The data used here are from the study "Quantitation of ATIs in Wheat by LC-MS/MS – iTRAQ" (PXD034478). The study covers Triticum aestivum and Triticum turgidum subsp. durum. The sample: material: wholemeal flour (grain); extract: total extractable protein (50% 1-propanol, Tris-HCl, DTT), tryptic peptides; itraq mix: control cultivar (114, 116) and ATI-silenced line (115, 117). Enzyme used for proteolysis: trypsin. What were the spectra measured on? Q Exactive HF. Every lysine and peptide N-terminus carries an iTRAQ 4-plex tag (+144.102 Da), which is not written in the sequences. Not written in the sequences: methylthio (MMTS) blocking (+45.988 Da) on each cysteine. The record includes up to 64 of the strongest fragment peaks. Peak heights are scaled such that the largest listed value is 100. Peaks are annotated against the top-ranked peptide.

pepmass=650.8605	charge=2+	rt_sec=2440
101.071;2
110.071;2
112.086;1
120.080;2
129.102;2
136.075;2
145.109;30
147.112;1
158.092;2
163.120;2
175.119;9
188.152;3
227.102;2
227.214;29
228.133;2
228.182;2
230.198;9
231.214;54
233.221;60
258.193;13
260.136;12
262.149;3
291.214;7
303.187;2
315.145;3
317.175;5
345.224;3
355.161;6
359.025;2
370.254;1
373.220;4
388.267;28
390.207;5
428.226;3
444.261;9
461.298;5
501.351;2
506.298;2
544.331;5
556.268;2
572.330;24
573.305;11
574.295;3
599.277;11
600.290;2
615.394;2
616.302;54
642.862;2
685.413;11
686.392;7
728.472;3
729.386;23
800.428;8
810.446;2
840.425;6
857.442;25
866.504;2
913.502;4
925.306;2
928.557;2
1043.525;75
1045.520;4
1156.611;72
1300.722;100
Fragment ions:
immonium Q 101.071
immonium R-NH3 112.086
intact tag 145.109
y1-NH3 158.092
y1 175.119
a1 230.198
b1 258.193
y2 262.149
int(PEQ) 355.161
y3 390.207
int(WQI) 428.226
a3 544.331
b3 572.330
y5-NH3 599.277
y5 616.302
b4 685.413
y6 729.386
y7-NH3 840.425
y7 857.442
y8 1043.525
Putative IDs:
- LWQIPEQSR [very strong, 99%]
Formula: C56[13C]3H93N16[15N]O16; Theoretical neutral mass: 1299.7057 Da; Bond coverage: 7 of 8; Precursor neutral mass: 1299.706 Da
Likely also present: DIAELNLPK [z=2] - y1 291.214, b2 373.220, y2 388.267, y3 501.351, y4 615.394, y5 728.472, b6 800.428, b7 913.502, y7 928.557